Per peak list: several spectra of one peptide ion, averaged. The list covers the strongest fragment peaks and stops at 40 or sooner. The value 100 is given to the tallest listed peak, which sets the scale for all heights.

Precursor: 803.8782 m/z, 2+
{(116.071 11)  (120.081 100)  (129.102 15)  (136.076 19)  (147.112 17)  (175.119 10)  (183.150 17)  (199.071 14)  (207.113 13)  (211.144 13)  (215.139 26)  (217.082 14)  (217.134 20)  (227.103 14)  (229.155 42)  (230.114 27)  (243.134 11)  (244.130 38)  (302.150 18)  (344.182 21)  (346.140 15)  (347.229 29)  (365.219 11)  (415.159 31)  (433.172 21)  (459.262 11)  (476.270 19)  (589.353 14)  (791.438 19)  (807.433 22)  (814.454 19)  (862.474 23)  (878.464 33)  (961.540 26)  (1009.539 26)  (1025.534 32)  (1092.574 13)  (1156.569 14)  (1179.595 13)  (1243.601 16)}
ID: ESFSMFAAM(ox)LESLK [likely] or ESFSM(ox)FAAMLESLK [long shot]
Species: Escherichia coli
Peak assignments (top candidate): y1 at 147.112; y3 at 347.229; y4 at 476.270; y5 at 589.353; y7 at 807.433; y8 at 878.464; y9 at 1025.534; y10 at 1156.569; y11 at 1243.601; b2 at 217.082; y1-H2O at 129.102; y8-CH4SO at 814.454; y9-CH4SO at 961.540; y10-CH4SO at 1092.574; y11-CH4SO at 1179.595; b2-H2O at 199.071; b3-H2O at 346.140; b4-H2O at 433.172; int(LE-CO) at 215.139; int(LE) at 243.134; immonium F at 120.081

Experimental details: Organism of origin: Escherichia coli. Fragmented using HCD.